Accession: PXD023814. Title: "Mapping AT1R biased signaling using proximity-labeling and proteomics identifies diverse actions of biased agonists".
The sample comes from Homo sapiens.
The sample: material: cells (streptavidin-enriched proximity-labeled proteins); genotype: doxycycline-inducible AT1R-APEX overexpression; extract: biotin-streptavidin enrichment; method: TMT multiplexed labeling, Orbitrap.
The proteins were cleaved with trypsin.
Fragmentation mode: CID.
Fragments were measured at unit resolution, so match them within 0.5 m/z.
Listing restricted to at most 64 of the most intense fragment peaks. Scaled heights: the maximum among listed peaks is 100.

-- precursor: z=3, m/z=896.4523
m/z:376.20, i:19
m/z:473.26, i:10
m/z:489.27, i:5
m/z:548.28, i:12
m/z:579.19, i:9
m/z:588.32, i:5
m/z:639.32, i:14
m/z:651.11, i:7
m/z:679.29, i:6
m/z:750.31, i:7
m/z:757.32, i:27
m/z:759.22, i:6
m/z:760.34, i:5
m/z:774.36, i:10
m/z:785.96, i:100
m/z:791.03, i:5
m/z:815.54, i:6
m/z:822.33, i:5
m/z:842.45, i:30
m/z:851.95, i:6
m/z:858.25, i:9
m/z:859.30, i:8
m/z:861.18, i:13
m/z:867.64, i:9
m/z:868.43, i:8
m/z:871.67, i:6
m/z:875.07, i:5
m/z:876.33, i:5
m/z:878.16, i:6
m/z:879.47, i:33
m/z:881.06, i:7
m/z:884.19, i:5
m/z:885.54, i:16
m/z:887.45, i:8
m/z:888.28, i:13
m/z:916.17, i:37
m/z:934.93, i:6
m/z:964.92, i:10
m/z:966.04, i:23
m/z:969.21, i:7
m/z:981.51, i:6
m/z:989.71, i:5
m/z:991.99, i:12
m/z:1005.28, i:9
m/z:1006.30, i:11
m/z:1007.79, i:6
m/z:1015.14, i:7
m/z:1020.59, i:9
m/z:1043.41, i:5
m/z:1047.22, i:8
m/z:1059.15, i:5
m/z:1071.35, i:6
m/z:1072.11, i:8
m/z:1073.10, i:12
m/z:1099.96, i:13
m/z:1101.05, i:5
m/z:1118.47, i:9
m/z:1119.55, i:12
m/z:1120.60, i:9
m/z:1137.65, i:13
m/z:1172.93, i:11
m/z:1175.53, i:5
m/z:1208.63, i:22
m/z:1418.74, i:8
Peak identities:
  376.20 y1 +K(+229.16)
  548.28 y3 +GD
  679.29 y4 +M
  750.31 y5 +A
  757.32 y12^2
  964.92 y16^2
  1072.11 y18^2 +DV
  759.22 b7
  858.25 b8 +V
  1118.47 b10 +FI
  1175.53 b11 +G
  588.32 b11^2
  473.26 y2-H2O
  579.19 b11-H2O^2
  1005.28 b9 or b19^2
Candidate sequences:
1. C(+57.02)LAAEDVVFIGPDTHAIQAMGDK(+229.16) (prob. 0.99)
PTMs: carbamidomethylation on C1 and a TMT 6/10/11-plex tag on K23 | Formula: C114[13C]4H188N29[15N]O37S2 | Calculated monoisotopic mass: 2686.3298 Da | Precursor mass error: +2.0 ppm | Share of listed intensity explained: 20% | Backbone bonds with an ion: 9 of 22 | Source protein: Propionyl-CoA carboxylase alpha chain, mitochondrial (PCCA, P05165) | Location: 155-177 | Precursor neutral mass: 2686.335 Da